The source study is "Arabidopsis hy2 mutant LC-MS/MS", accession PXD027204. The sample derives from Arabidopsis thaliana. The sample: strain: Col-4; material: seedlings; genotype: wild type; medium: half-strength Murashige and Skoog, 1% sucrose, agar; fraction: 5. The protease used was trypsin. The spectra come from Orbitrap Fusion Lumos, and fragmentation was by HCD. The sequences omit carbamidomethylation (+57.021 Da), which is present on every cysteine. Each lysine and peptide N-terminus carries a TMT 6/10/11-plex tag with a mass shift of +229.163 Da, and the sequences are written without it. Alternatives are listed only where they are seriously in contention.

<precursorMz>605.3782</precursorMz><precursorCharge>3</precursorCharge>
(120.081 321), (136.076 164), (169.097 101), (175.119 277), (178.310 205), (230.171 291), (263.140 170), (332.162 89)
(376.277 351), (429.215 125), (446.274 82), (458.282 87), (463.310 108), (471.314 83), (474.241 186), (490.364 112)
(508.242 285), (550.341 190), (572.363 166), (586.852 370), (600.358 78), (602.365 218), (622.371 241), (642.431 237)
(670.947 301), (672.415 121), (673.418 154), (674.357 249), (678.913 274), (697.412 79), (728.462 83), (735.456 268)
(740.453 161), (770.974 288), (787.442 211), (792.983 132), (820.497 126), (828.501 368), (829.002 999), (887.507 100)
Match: EDLIKDAILAVR (confident)
Modifications: only the fixed ones; Elemental formula: C76[13C]8H146N18[15N]2O23; Explained intensity: 33%; Bonds covered: 8 of 11; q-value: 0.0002; Measured neutral mass: 1813.113 Da
Fragment ions: 175.119 is y1; 230.171 is cleaved tag; 474.241 is b2; 586.852 is b6 2+; 622.371 is b7 2+; 642.431 is y6; 670.947 is y10 2+; 678.913 is b8 2+; 728.462 is y11 2+; 735.456 is b9 2+; 770.974 is b10 2+
Probable co-eluting peptide: LTDDILSEFSSK, charge 3, m/z 605.01; its peaks: 376.277 is y1; 463.310 is y2; 550.341 is y3; 674.357 is b4; 697.412 is y4; 787.442 is b5